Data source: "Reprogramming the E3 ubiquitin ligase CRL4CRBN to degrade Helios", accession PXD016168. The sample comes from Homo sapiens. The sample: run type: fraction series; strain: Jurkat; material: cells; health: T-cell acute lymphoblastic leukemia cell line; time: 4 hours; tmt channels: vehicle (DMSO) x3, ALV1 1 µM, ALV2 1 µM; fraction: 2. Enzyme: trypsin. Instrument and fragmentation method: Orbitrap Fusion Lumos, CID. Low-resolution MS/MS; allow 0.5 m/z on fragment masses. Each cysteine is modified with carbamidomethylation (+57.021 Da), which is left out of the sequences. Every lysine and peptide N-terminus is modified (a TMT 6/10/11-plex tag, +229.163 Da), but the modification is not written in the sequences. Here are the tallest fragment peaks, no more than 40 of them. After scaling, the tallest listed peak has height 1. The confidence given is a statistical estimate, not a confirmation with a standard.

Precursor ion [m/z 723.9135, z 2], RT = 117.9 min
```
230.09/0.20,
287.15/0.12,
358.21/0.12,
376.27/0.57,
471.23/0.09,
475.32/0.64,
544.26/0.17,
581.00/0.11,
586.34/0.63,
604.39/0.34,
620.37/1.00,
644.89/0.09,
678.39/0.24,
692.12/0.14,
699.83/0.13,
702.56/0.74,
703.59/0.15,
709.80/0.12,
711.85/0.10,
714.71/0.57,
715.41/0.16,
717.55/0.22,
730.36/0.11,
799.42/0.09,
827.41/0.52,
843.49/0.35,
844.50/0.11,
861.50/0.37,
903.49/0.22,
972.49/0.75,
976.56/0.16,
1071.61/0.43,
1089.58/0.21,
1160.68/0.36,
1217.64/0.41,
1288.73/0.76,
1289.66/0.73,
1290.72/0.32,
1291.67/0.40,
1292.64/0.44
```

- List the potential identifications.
  GPCWLEVK, probability 99%

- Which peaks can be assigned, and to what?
  - b1, 287.15
- y1-H2O, 358.21
- y1, 376.27
- y2, 475.32
- b3, 544.26
- y7++, 581.00
- y3-H2O, 586.34
- y3, 604.39
- precursor-H2O++, 714.71
- y4, 717.55
- b4, 730.36
- b5, 843.49
- b5 iso1, 844.50
- y5, 903.49
- b6, 972.49
- b7, 1071.61
- y7, 1160.68